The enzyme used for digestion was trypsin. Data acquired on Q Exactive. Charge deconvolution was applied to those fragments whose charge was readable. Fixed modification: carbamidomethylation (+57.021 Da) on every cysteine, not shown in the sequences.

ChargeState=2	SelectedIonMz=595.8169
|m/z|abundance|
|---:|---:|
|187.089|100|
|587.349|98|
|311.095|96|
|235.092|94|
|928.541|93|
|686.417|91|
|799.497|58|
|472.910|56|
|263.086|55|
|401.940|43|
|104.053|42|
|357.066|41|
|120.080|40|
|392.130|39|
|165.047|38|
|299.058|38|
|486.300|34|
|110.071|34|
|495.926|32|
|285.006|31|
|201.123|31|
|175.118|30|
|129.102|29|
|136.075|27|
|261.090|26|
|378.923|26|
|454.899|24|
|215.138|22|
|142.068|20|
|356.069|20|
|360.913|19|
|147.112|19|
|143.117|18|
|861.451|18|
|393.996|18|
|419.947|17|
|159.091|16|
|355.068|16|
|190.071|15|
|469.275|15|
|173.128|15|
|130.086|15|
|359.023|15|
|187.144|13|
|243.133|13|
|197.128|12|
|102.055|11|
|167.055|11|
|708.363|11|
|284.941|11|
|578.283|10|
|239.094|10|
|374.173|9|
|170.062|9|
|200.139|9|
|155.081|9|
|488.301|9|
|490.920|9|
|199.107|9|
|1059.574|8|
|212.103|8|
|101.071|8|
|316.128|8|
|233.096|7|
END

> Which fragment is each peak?
175.118: y_1, 486.300: y_4, 587.349: y_5, 686.417: y_6, 799.497: y_7, 928.541: y_8, 1059.574: y_9, 263.086: b_2, 392.130: b_3, 469.275: y_4-NH3, 235.092: a_2, 374.173: int(MEL), 102.055: imm. E, 104.053: imm. M

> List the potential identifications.
MMELVTPTIR - 0.99

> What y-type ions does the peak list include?
y1, y4, y5, y6, y7, y8 and y9.